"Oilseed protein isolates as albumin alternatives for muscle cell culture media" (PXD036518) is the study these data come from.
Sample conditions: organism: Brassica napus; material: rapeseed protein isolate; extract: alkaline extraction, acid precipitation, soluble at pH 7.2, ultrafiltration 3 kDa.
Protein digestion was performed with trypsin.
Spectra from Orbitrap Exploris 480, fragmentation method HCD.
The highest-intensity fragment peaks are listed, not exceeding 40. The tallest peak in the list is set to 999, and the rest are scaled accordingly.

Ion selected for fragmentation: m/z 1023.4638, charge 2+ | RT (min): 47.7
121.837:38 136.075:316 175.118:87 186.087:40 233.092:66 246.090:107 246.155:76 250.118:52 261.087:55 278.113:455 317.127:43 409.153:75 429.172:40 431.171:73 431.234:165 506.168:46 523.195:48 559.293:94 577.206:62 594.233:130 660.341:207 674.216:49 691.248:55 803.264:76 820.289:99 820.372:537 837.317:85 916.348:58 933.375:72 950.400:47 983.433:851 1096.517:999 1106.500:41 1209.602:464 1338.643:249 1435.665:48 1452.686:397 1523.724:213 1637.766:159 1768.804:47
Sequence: YNMNANEILYC[Carbamidomethyl]TQGQAR [0.99]
Modified residues: carbamidomethylation on C11 | Chemical formula: C85H132N26O29S2 | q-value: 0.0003
Peak identities: y1 at 175.12, y2 at 246.16, y4 at 431.23, y5 at 559.29, y6 at 660.34, y7 at 820.37, y8 at 983.43, y9 at 1096.52, y10 at 1209.60, y11 at 1338.64, y12 at 1452.69, y13 at 1523.72, y14 at 1637.77, y15 at 1768.80, b2 at 278.11, b3 at 409.15, b4 at 523.20, b5 at 594.23, b7 at 837.32, b8 at 950.40, y12-NH3 at 1435.67, b2-NH3 at 261.09, b4-NH3 at 506.17, b5-NH3 at 577.21, b6-NH3 at 691.25, b7-NH3 at 820.29, b8-NH3 at 933.38, a2 at 250.12, int. NA at 186.09, int. NM at 246.09, int. MNA at 317.13, int. NANE at 429.17, int. NMNA at 431.17, Imm-Y at 136.08